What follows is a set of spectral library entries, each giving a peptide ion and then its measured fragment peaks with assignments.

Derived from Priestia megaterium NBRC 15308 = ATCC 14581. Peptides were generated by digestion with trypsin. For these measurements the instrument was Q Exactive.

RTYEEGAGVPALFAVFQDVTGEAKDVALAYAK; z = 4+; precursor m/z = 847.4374
261.1583,0.05 = internal LF
276.1344,0.07 = internal FQ
282.1518,0.02
282.1813,0.20 = internal PAL
318.1784,0.07 = internal FAV
369.7054,0.04
381.2126,0.07 = y3
391.1615,0.10 = internal FQD
432.6950,0.04 = b8++
452.2476,0.08 = y4
457.2837,0.04
472.2877,0.09
500.2857,0.10 = internal PALFA
565.3340,0.06 = y5
599.3541,0.07 = internal PALFAV
636.3682,0.11 = y6
657.2568,0.04
679.3029,0.09 = b5
736.3204,0.09 = b6
807.3676,0.05 = b7
835.9020,0.04
836.3918,0.12 = a8
850.4678,0.12 = y8
864.3860,1.00 = b8
913.4683,0.08 = y17++
935.4600,0.59 = a9
963.0015,0.05 = y18++
963.4486,0.71 = b9
999.0182,0.11
1013.9160,0.04
1072.0460,0.08 = y20++
1072.5652,0.05
1131.5466,0.09 = b11
1212.6484,0.10 = y23++
1213.1177,0.07
1235.6616,0.12 = y12
1244.6088,0.07 = b12
1272.2262,0.04
1336.6978,0.11 = y13
1530.1232,0.05
1550.8368,0.05
2174.3354,0.05
2947.6414,0.05
Posterior probability: 99%